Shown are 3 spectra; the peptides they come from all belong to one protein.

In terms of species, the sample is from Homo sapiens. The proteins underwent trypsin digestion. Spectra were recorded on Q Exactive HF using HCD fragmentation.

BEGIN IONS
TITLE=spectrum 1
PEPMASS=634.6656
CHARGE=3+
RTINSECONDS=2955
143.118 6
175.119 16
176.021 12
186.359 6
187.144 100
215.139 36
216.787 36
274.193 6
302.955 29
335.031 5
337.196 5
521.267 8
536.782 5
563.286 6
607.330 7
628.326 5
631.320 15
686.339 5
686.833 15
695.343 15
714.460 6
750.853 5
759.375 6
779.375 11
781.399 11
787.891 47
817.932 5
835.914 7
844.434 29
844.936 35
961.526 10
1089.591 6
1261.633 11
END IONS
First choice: TIIGQQGDQSC(+57.02)ANKLLR
Confidence: 0.99
Fragment assignments:
ion	m/z
y1	175.12
y6	714.46
y8	961.53
y9	1089.59
y11	1261.63
y11 2+	631.32
y12 2+	695.34
y13 2+	759.38
y14 2+	787.89
y15 2+	844.43
y15 3+	563.29
b2	215.14
y9-NH3 2+	536.78
y12-H2O 2+	686.34
y12-NH3 2+	686.83
y14-NH3 2+	779.38
y15-NH3 2+	835.91
a2	187.14
y15 2+ iso1	844.94

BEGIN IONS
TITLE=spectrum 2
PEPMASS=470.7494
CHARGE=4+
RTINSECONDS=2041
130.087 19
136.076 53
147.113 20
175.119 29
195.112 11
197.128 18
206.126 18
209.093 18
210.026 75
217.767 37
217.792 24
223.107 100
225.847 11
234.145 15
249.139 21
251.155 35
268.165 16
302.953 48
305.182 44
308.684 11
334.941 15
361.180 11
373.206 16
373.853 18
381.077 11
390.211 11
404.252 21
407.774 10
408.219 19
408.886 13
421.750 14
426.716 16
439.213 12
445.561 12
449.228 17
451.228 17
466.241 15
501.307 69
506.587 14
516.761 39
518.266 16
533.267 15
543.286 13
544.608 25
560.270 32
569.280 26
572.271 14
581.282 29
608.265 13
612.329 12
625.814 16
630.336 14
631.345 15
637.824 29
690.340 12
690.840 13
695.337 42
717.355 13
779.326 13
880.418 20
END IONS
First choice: RKEESSYKEIEPVASK
Confidence: 0.99
Fragment assignments:
ion	m/z
y1	147.11
y2	234.15
y3	305.18
y4	404.25
y5	501.31
y5 2+	251.16
y6	630.34
b4	543.29
b6	717.36
b7	880.42
b9 2+	569.28
b10 2+	625.81
b11 2+	690.34
y1-NH3	130.09
y6-H2O	612.33
b9-H2O 2+	560.27
prec-H2O 4+	466.24
internal-PVA	268.17
immonium Y	136.08
b11 2+ iso1	690.84

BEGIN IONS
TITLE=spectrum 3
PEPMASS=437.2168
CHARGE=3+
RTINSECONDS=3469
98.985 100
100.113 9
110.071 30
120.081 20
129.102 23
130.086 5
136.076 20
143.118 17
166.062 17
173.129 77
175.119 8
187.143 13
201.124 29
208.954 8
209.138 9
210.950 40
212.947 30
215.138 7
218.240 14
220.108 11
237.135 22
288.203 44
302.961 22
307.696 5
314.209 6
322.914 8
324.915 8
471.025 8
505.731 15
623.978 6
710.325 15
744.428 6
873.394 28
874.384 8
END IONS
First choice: SLVHYC(+57.02)FDLR
Confidence: 0.99
Fragment assignments:
ion	m/z
y1	175.12
y2	288.20
y5	710.33
y6	873.39
y7 2+	505.73
b2	201.12
a2	173.13
internal-VH-CO	209.14
internal-VH	237.14
immonium H	110.07
immonium F	120.08
immonium Y	136.08

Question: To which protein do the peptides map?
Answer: Replication factor C subunit 1 (RFC1, P35251).

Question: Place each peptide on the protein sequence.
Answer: RKEESSYKEIEPVASK (324-339), TIIGQQGDQSCANKLLR (597-613), SLVHYCFDLR (762-771).

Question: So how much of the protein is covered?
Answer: covered=43; length=1148 residues; coverage=4%